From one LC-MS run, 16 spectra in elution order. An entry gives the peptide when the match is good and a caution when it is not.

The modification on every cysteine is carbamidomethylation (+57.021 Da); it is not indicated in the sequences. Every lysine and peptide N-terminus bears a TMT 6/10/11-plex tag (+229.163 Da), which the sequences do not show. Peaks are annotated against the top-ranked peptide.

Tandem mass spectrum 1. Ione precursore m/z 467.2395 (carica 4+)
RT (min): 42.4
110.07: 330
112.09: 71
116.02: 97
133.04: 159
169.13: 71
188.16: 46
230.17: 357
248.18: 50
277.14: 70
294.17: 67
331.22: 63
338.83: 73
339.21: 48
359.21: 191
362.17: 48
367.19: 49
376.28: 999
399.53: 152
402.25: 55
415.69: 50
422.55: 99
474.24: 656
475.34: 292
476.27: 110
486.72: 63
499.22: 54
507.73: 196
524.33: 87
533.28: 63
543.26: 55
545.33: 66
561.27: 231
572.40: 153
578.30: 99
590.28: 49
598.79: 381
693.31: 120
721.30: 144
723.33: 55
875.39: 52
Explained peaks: 376.28 y1, 475.34 y2, 572.40 y3, 359.21 b1, 474.24 b2, 561.27 b3, 721.30 b4, 507.73 b6^2, 338.83 b6^3, 524.33 y7-H3PO4^2, 543.26 b3-H2O, 499.22 b6-NH3^2, 598.79 b8-H3PO4^2, 331.22 a1, 533.28 a3, 693.31 a4, 294.17 HR internal, 110.07 imm. H, 112.09 imm. R-NH3, 133.04 imm. C(cam), 230.17 cleaved tag
Peptide candidates:
- EDSCHRLS[Phospho]PVK (prob. 99%)
Calculated monoisotopic mass: 1864.9272 Da
Precursor mass error: +0.9 ppm
Explained intensity: 78%
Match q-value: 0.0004

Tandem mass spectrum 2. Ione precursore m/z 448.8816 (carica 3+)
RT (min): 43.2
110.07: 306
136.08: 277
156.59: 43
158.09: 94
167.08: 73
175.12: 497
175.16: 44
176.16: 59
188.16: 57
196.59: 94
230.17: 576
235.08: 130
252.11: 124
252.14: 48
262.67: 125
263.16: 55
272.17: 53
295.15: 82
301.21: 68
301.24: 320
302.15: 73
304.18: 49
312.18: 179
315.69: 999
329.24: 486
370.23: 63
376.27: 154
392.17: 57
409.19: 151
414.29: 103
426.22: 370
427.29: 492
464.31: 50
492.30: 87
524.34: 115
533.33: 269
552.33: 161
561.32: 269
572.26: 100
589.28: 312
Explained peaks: 175.12 y1, 312.18 y2, 156.59 y2^2, 426.22 y3, 589.28 y4, 329.24 b1, 492.30 b2, 158.09 y1-NH3, 409.19 y3-NH3, 572.26 y4-NH3, 561.32 b3-H3PO4, 301.24 a1, 464.31 a2, 252.11 NH internal, 110.07 imm. H, 136.08 imm. Y, 230.17 cleaved tag
Peptide candidates:
- VYS[Phospho]PYNHR (prob. 99%)
Calculated monoisotopic mass: 1343.6226 Da
Precursor mass error: +0.2 ppm
Explained intensity: 55%

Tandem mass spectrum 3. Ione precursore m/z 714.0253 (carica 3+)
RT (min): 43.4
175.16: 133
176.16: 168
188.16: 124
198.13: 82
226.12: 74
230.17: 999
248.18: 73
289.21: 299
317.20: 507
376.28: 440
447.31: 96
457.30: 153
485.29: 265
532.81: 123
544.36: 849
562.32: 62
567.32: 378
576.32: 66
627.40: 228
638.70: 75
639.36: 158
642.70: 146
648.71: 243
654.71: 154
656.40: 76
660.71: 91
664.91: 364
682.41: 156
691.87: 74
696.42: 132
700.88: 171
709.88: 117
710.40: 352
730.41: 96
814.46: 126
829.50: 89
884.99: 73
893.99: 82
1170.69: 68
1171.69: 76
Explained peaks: 376.28 y1, 447.31 y2, 544.36 y3, 317.20 b1, 485.29 b3, 639.36 b5, 710.40 b6, 532.81 b9^2, 627.40 y4-H3PO4, 567.32 b10-H3PO4^2, 289.21 a1, 457.30 a3, 682.41 a6, 226.12 APG internal, 230.17 cleaved tag
Peptide candidates:
- SPAPGAPTRS[Phospho]PST[Phospho]PAK (prob. 85%)
- SPAPGAPTRSPS[Phospho]T[Phospho]PAK (prob. 10%)
Calculated monoisotopic mass: 2139.0532 Da
Precursor mass error: +0.4 ppm
Explained intensity: 63%

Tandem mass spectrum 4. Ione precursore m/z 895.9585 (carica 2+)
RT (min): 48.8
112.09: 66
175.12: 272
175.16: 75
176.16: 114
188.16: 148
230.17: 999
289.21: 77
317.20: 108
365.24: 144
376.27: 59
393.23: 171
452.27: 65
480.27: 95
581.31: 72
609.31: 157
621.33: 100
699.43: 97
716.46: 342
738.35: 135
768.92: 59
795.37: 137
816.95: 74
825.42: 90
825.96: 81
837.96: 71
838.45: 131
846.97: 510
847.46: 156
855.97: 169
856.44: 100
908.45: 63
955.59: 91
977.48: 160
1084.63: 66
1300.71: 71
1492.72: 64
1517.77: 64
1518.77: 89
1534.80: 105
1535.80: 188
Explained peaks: 175.12 y1, 716.46 y4, 393.23 b1, 480.27 b2, 609.31 b3, 738.35 b4, 795.37 b5, 908.45 b6, 699.43 y4-NH3, 955.59 y7-H3PO4, 1084.63 y8-H3PO4, 1300.71 y10-H3PO4, 977.48 b7-H3PO4, 365.24 a1, 452.27 a2, 581.31 a3, 846.97 prec-H3PO4^2, 112.09 imm. R-NH3, 230.17 cleaved tag
Peptide candidates:
- YSEEGLS[Phospho]PSKR (prob. 99%)
Calculated monoisotopic mass: 1789.9017 Da
Precursor mass error: +0.4 ppm
Explained intensity: 64%

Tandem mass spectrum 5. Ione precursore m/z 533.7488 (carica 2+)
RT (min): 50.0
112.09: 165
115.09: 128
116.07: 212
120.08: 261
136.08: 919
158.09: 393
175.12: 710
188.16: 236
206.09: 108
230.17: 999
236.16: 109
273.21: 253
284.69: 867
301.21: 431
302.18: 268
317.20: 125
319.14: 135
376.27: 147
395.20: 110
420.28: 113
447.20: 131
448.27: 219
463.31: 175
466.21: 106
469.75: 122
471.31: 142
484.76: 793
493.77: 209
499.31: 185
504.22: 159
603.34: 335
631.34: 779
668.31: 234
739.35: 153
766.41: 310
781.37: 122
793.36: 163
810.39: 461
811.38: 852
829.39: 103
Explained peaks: 175.12 y1, 395.20 y3, 301.21 b1, 448.27 b2, 158.09 y1-NH3, 668.31 y6-H3PO4, 631.34 b5-H3PO4, 273.21 a1, 420.28 a2, 484.76 prec-H3PO4^2, 112.09 imm. R-NH3, 120.08 imm. F, 136.08 imm. Y, 230.17 cleaved tag
Peptide candidates:
- AFGS[Phospho]GYR (prob. 95%)
Calculated monoisotopic mass: 1065.4848 Da
Precursor mass error: -1.6 ppm
Explained intensity: 51%

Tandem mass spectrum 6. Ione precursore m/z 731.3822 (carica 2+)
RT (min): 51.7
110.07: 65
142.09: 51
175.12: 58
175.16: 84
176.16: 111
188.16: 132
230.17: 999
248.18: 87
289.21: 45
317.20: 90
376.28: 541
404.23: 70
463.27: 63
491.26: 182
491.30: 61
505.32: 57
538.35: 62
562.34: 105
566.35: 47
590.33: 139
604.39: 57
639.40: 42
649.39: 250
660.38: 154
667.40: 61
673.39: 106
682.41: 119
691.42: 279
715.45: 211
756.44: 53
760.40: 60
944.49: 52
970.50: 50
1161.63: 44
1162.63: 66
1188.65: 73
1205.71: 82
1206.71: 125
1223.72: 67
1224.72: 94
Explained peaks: 376.28 y1, 491.30 y2, 604.39 y3, 691.42 y4, 317.20 b1, 404.23 b2, 491.26 b3, 590.33 b4, 760.40 b6-H3PO4, 289.21 a1, 463.27 a3, 562.34 a4, 230.17 cleaved tag
Peptide candidates:
- SSSVT[Phospho]SIDK (prob. 90%)
- SSSVTS[Phospho]IDK (prob. 5%)
Calculated monoisotopic mass: 1460.7529 Da
Precursor mass error: -2.1 ppm
Explained intensity: 53%
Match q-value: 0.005

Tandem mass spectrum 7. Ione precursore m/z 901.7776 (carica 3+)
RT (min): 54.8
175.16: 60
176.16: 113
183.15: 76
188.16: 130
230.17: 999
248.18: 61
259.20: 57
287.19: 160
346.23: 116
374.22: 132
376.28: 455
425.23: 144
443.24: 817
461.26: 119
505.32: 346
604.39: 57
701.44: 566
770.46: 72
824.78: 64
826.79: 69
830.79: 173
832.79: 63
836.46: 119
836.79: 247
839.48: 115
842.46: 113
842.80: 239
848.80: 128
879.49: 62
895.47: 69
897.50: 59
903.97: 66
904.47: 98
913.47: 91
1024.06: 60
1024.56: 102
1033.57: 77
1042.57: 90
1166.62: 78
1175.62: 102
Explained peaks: 376.28 y1, 505.32 y2, 604.39 y3, 701.44 y4, 287.19 b1, 374.22 b2, 461.26 b3, 770.46 y5-H3PO4, 443.24 b3-H2O, 897.50 b7-NH3, 259.20 a1, 346.23 a2, 230.17 cleaved tag
Peptide candidates:
- GSSPSIRPIQGSQGSS[Phospho]S[Phospho]PVEK (prob. 30%)
- GSSPSIRPIQGS[Phospho]QGSSS[Phospho]PVEK (prob. 25%)
- GSSPSIRPIQGSQGS[Phospho]SS[Phospho]PVEK (prob. 20%)
- something unlisted (prob. 25%)

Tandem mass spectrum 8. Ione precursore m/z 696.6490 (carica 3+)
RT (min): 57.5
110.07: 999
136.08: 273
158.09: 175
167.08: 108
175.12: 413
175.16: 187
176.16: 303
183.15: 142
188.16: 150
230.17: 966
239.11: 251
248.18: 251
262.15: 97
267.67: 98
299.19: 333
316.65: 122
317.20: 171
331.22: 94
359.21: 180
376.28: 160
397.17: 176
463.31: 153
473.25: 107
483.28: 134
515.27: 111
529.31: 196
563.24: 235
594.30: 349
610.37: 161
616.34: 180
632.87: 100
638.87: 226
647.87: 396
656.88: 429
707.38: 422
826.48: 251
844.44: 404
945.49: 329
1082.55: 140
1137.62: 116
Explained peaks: 175.12 y1, 594.30 y5, 707.38 y6, 844.44 y7, 945.49 y8, 1082.55 y9, 397.17 b1, 158.09 y1-NH3, 483.28 b3-H3PO4, 563.24 b3-H2O, 239.11 HT internal, 110.07 imm. H, 136.08 imm. Y, 230.17 cleaved tag
Peptide candidates:
- S[Phospho]PSPFT[Phospho]HTHLAQGYR (prob. 75%)
- S[Phospho]PS[Phospho]PFTHTHLAQGYR (prob. 15%)
- SPS[Phospho]PFT[Phospho]HTHLAQGYR (prob. 5%)

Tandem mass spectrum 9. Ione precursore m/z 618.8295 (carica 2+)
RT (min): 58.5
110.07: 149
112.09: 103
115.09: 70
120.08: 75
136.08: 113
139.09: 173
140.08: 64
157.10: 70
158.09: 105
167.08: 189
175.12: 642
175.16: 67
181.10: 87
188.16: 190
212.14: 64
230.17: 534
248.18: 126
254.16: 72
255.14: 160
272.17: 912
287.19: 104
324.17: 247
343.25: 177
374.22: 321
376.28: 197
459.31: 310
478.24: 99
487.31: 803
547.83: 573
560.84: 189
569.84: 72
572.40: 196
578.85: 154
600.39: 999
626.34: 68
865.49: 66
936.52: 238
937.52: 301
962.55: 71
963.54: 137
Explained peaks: 175.12 y1, 272.17 y2, 287.19 b1, 374.22 b2, 487.31 b3, 600.39 b4, 158.09 y1-NH3, 254.16 y2-H2O, 255.14 y2-NH3, 459.31 a3, 572.40 a4, 569.84 prec-H3PO4^2, 112.09 imm. R-NH3, 230.17 cleaved tag
Peptide candidates:
- GSLLPTS[Phospho]PR (prob. 90%)
- GSLLPT[Phospho]SPR (prob. 5%)
Calculated monoisotopic mass: 1235.6478 Da
Precursor mass error: -2.7 ppm
Explained intensity: 57%

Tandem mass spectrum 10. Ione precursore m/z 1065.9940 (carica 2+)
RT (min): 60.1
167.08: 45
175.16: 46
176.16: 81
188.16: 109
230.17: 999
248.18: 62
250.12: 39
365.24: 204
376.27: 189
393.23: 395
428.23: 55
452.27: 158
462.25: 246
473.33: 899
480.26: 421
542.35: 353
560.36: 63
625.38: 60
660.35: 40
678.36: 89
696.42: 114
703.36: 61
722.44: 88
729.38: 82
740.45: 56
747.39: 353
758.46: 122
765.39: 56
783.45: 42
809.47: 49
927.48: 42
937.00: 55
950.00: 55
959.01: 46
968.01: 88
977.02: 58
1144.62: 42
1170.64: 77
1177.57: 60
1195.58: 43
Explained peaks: 376.27 y1, 473.33 y2, 560.36 y3, 758.46 y5, 393.23 b1, 480.26 b2, 678.36 b4, 542.35 y3-H2O, 740.45 y5-H2O, 462.25 b2-H2O, 660.35 b4-H2O, 747.39 b5-H3PO4, 365.24 a1, 452.27 a2, 230.17 cleaved tag
Peptide candidates:
- YSPTS[Phospho]PTYS[Phospho]PTSPK (prob. 35%)
- YSPTSPT[Phospho]YS[Phospho]PTSPK (prob. 25%)
- YSPTSPTY[Phospho]S[Phospho]PTSPK (prob. 15%)
- YSPTSPTYS[Phospho]PTS[Phospho]PK (prob. 5%)
- something unlisted (prob. 20%)

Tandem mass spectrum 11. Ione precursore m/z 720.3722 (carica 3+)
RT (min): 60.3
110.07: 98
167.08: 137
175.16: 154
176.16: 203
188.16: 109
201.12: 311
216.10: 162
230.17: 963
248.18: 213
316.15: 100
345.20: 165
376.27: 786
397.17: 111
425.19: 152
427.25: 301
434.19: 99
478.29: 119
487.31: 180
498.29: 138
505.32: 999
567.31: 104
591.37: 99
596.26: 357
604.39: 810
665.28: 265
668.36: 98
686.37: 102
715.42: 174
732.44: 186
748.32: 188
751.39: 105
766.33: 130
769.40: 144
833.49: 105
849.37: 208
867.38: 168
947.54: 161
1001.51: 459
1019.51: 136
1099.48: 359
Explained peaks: 376.27 y1, 505.32 y2, 604.39 y3, 732.44 y4, 833.49 y5, 947.54 y6, 397.17 b1, 596.26 b3, 1099.48 b8, 487.31 y2-H2O, 715.42 y4-NH3, 427.25 b2-H3PO4, 498.29 b3-H3PO4, 665.28 b4-H2O, 686.37 b5-H3PO4, 766.33 b5-H2O, 867.38 b6-H2O, 1001.51 b8-H3PO4, 201.12 TV internal, 216.10 NT internal, 316.15 TVD internal, 230.17 cleaved tag
Peptide candidates:
- S[Phospho]QASTTVDINTQVEK (prob. 99%)
Calculated monoisotopic mass: 2158.0924 Da
Precursor mass error: +1.1 ppm
Explained intensity: 74%
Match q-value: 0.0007

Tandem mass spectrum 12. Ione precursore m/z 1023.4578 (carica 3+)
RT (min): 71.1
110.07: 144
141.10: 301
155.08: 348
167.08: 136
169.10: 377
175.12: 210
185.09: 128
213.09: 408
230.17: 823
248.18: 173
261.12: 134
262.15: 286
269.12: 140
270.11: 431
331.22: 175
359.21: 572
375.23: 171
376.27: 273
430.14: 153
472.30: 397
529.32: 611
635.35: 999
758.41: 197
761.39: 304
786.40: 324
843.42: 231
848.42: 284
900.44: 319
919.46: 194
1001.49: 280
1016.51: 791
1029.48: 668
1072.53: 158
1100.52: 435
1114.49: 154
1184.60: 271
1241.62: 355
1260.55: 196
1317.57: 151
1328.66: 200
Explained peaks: 175.12 y1, 262.15 y2, 375.23 y3, 635.35 y5, 1114.49 y10, 359.21 b1, 472.30 b2, 529.32 b3, 786.40 b5, 843.42 b6, 900.44 b7, 1029.48 b8, 1100.52 b9, 1260.55 b10, 1317.57 b11, 761.39 y7-H3PO4, 848.42 y8-H3PO4, 919.46 y9-H3PO4, 1016.51 y10-H3PO4, 1184.60 y12-H3PO4, 1241.62 y13-H3PO4, 1328.66 y14-H3PO4, 331.22 a1, 758.41 a5, 1001.49 a8, 1072.53 a9, 141.10 PA-CO internal, 155.08 GP internal, 169.10 PA internal, 185.09 PD-CO internal, 213.09 PD internal, 261.12 PY internal, 270.11 GPD internal, 430.14 CGPD internal, 230.17 cleaved tag
Peptide candidates:
- ELGPCGGEACGPDLSGPAPASGS[Phospho]PYLSR (prob. 98%)
Calculated monoisotopic mass: 3067.3619 Da
Precursor mass error: -3.4 ppm
Explained intensity: 93%

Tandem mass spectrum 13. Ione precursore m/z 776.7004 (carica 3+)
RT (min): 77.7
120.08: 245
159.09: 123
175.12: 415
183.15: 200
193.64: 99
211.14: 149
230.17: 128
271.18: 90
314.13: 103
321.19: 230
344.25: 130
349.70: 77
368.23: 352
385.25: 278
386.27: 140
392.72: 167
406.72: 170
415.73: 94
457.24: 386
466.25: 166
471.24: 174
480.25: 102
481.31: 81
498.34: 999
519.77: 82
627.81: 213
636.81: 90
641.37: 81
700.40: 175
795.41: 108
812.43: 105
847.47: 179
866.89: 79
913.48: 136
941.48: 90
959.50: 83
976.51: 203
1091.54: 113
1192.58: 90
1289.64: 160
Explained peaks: 175.12 y1, 385.25 y3, 498.34 y4, 700.40 y6, 847.47 y7, 976.51 y8, 1091.54 y9, 1192.58 y10, 1289.64 y11, 386.27 b1, 193.64 b1^2, 271.18 y2-NH3, 368.23 y3-NH3, 481.31 y4-NH3, 415.73 y7-NH3^2, 480.25 y8-NH3^2, 636.81 y11-NH3^2, 641.37 b3-H3PO4, 321.19 b3-H3PO4^2, 349.70 b4-H3PO4^2, 812.43 b5-H3PO4, 406.72 b5-H3PO4^2, 941.48 b6-H3PO4, 471.24 b6-H3PO4^2, 519.77 b7-H3PO4^2, 627.81 b9-H3PO4^2, 866.89 b13-H3PO4^2, 183.15 LP-CO internal, 211.14 LP internal, 314.13 PTD internal, 120.08 imm. F, 159.09 imm. W, 230.17 cleaved tag
Peptide candidates:
- RWS[Phospho]GNEPTDEFSDLPLR (prob. 99%)
Calculated monoisotopic mass: 2327.0786 Da
Precursor mass error: +0.3 ppm
Explained intensity: 83%

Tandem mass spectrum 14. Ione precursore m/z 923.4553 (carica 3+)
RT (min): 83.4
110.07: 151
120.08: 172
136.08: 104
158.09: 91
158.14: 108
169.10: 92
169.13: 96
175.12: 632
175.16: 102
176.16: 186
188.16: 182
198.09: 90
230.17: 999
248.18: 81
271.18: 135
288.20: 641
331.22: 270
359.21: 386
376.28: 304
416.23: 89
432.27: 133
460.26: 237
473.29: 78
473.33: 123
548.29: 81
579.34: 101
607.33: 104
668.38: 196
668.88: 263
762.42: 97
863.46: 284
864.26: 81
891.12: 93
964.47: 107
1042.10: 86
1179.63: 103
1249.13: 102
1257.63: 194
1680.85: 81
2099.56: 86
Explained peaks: 175.12 y1, 288.20 y2, 548.29 y4, 762.42 y6, 863.46 y7, 668.38 y9^2, 359.21 b1, 460.26 b2, 607.33 b3, 158.09 y1-NH3, 271.18 y2-NH3, 331.22 a1, 432.27 a2, 579.34 a3, 473.29 DK internal, 120.08 imm. F, 230.17 cleaved tag, 668.88 y9^2+i
Peptide candidates:
- ETFS[Phospho]SAEGTVDKDTTIMELR (prob. 45%)
- ETFSS[Phospho]AEGTVDKDTTIMELR (prob. 40%)
- something unlisted (prob. 15%)

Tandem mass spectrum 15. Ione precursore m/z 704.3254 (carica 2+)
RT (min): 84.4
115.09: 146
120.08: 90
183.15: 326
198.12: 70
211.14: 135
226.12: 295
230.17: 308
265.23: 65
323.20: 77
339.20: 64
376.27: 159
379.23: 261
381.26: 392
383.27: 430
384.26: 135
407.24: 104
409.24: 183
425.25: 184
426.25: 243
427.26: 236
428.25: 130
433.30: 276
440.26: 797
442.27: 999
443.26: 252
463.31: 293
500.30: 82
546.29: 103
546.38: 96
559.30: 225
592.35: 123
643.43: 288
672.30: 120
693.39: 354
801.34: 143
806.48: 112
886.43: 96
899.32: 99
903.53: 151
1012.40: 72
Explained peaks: 376.27 y1, 463.31 y2, 592.35 y3, 230.17 cleaved tag
Peptide candidates:
- EEM[Oxidation]T[Phospho]ESK (prob. 90%)
Calculated monoisotopic mass: 1406.6406 Da
Precursor mass error: -3.1 ppm
Explained intensity: 10%
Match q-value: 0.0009

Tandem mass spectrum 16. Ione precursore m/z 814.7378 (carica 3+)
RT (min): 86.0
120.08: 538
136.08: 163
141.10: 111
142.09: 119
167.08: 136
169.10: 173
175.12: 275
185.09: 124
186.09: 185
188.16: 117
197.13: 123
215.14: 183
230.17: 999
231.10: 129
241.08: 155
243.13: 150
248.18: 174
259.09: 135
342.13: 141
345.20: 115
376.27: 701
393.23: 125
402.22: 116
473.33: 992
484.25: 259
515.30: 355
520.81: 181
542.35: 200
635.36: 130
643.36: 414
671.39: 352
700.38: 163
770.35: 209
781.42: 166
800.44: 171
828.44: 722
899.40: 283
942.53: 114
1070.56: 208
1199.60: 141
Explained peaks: 376.27 y1, 473.33 y2, 345.20 b1, 402.22 b2, 515.30 b3, 643.36 b4, 700.38 b5, 828.44 b6, 1070.56 b8, 1199.60 b9, 542.35 y3-H3PO4, 671.39 y4-H3PO4, 800.44 a6, 186.09 QG internal, 215.14 LE-CO internal, 231.10 TE internal, 241.08 EE-H2O internal, 243.13 LE internal, 259.09 EE internal, 230.17 cleaved tag
Peptide candidates:
- DGLQGQLEEMTELES[Phospho]PK (prob. 99%)
Calculated monoisotopic mass: 2441.1803 Da
Precursor mass error: +4.6 ppm
Explained intensity: 64%

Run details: Species: Homo sapiens. Conditions of this sample: strain: KKU-213; material: biliary tract cancer cells; extract: IMAC phosphopeptide enrichment. Enzymatic digestion was performed using trypsin. Data were collected on Q Exactive.